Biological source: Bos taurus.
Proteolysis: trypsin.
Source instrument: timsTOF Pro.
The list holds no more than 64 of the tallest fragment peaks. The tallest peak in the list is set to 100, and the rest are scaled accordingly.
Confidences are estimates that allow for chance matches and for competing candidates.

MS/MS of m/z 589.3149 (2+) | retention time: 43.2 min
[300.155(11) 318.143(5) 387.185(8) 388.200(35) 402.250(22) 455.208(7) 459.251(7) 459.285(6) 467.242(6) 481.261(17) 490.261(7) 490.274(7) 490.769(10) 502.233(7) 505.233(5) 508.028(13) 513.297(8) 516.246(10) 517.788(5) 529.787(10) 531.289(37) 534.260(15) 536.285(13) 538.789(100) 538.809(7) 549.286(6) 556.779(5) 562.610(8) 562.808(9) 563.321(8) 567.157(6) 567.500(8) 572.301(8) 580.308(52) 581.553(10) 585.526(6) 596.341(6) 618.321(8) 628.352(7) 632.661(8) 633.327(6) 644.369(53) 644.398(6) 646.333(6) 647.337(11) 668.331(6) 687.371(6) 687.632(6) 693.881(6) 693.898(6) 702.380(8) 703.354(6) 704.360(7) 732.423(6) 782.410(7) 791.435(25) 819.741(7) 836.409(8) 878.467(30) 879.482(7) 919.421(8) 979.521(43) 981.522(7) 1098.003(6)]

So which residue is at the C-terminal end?
R, arginine.

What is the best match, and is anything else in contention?
TPTSFLEGVAR
Certainty: firm, 99%

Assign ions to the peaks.
402.250	y4
531.289	y5
644.369	y6
791.435	y7
878.467	y8
979.521	y9
490.261	y9^2
538.789	y10^2
300.155	b3
387.185	b4
534.260	b5
647.337	b6
481.261	y9-18^2
529.787	y10-18^2
516.246	b5-18
580.308	prec-18^2

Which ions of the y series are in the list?
y4, y5, y6, y7, y8, y9 and y10.

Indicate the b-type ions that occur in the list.
b3, b4, b5 and b6.

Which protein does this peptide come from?
NADH dehydrogenase [ubiquinone] 1 alpha subcomplex subunit 11 (NDUFA11, Q8HXG6), residues 45 to 55.